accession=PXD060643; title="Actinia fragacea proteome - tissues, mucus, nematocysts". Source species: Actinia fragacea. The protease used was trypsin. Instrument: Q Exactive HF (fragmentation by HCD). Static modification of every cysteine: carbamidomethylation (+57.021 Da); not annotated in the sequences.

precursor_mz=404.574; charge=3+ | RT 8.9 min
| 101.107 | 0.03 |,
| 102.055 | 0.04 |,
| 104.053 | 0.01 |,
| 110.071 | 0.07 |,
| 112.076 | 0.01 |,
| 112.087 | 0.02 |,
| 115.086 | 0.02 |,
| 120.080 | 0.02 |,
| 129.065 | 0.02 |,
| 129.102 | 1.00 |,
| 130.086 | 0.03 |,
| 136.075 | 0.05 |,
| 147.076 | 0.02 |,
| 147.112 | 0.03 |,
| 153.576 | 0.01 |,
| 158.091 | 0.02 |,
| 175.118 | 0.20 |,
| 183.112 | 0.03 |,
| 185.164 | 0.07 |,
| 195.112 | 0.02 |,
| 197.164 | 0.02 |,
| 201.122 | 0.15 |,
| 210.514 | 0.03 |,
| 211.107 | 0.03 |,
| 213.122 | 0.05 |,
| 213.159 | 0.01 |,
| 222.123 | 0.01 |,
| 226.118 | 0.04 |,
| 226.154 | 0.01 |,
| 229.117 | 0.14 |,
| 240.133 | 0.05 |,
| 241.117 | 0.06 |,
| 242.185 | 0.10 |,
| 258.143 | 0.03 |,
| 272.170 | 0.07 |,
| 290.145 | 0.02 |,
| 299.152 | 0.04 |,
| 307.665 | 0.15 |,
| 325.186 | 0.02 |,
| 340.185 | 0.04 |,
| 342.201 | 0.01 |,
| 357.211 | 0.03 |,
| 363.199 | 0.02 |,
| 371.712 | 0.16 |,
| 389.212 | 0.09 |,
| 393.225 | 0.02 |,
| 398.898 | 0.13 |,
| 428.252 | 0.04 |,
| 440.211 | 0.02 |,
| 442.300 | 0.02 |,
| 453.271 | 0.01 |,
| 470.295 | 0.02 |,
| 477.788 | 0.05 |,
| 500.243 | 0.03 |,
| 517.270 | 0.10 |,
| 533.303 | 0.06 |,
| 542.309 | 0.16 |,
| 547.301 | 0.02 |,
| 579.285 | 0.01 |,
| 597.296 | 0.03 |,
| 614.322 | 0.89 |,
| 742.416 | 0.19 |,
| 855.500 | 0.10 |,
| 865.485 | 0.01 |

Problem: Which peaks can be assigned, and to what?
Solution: 175.118 y1+, 290.145 y2+, 389.212 y3+, 195.112 y3++, 517.270 y4+, 614.322 y5+, 307.665 y5++, 742.416 y6+, 371.712 y6++, 855.500 y7+, 428.252 y7++, 477.788 y8++, 542.309 y9++, 258.143 b2+, 357.211 b3+, 470.295 b4+, 158.091 y1-NH3+, 500.243 y4-NH3+, 597.296 y5-NH3+, 299.152 y5-NH3++, 363.199 y6-NH3++, 533.303 y9-H2O++, 240.133 b2-H2O+, 241.117 b2-NH3+, 340.185 b3-NH3+, 453.271 b4-NH3+, 101.107 a1+, 442.300 a4+, 398.898 precursor-NH3+++, 185.164 int. VI-CO, 201.122 int. EV-CO, 211.107 int. EV-H2O, 213.159 int. VI, 226.118 int. PQ, 226.154 int. KP, 229.117 int. EV, 242.185 int. IK, 325.186 int. PQV, 342.201 int. EVI, 440.211 int. PQVD, 102.055 imm. E, 112.087 imm. R-NH3

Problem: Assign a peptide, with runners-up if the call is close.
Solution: {"KEVIKPQVDR": "secure, 99%"}

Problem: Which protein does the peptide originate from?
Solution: Adenosylhomocysteinase (LOC116299112, A0A6P8I4X0, Actinia tenebrosa), residues 320 to 329.

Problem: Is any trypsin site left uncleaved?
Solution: The enzyme failed to cut after K1, giving a count of 1.